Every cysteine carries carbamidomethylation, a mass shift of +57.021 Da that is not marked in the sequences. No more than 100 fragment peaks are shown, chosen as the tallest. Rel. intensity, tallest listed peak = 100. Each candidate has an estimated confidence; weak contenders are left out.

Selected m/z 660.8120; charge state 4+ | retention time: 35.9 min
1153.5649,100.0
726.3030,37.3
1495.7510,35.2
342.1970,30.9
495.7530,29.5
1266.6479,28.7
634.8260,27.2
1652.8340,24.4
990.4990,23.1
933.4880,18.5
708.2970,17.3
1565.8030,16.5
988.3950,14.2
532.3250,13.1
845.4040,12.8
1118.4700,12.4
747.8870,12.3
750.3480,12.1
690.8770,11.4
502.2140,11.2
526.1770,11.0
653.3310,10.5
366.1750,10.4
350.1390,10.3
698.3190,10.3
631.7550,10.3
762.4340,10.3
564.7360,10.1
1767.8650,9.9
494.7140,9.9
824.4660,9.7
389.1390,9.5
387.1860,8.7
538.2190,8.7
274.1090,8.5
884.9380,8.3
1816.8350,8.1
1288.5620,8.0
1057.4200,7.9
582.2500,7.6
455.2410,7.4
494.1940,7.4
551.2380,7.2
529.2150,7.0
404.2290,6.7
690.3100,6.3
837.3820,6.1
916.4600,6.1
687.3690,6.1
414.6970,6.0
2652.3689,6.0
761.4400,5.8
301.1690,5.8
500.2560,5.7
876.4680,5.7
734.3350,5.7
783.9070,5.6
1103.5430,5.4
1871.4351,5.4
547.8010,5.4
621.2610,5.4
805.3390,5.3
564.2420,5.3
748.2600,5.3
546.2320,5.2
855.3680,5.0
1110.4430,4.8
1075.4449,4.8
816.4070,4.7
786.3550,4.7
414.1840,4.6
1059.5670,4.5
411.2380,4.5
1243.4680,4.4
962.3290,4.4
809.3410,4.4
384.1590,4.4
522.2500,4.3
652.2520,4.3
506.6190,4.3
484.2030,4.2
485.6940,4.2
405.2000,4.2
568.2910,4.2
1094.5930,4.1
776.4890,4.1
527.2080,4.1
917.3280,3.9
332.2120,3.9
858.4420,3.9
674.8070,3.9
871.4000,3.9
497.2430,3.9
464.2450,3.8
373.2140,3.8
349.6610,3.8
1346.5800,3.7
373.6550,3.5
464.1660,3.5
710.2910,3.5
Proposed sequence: LDHSEGSFDSADLIYGGDTQKWAK
Probability correct: 99%
Also possible: none
Theoretical neutral mass: 2639.2140 Da
Bonds covered: 15 of 23
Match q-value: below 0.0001
Protein: RagB/SusD domain protein (Fjoh_0404, A5FMX2)
Precursor neutral mass: 2639.219 Da
Order not shown by the fragments: L1-H3, S4-E5, G6-S7, D12-L13, T19-Q20, W22-K24
Fragment annotation: {"y3": 404.2290, "y4": 532.3250, "y6": 761.4400, "y7": 876.4680, "y8": 933.4880, "y9": 990.4990, "y9(2+)": 495.7530, "y10": 1153.5649, "y11": 1266.6479, "y13(2+)": 747.8870, "y14": 1565.8030, "y15": 1652.8340, "y16": 1767.8650, "b3": 366.1750, "b5": 582.2500, "b7": 726.3030, "b9": 988.3950, "b10": 1075.4449, "b10(2+)": 538.2190, "y7-H2O": 858.4420, "y8-NH3": 916.4600, "y10-H2O(2+)": 568.2910, "b5-H2O": 564.2420, "b6-H2O": 621.2610, "b7-H2O": 708.2970, "b8-H2O": 855.3680, "b9-H2O(2+)": 485.6940, "b10-H2O": 1057.4200, "b10-H2O(2+)": 529.2150, "b11-H2O(2+)": 564.7360, "b12-H2O": 1243.4680, "internal-SADL": 387.1860}

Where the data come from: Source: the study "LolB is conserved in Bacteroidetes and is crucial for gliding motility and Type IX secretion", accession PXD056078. This sample is of Flavobacterium johnsoniae origin. For digestion, trypsin was used. What were the spectra measured on? timsTOF Pro.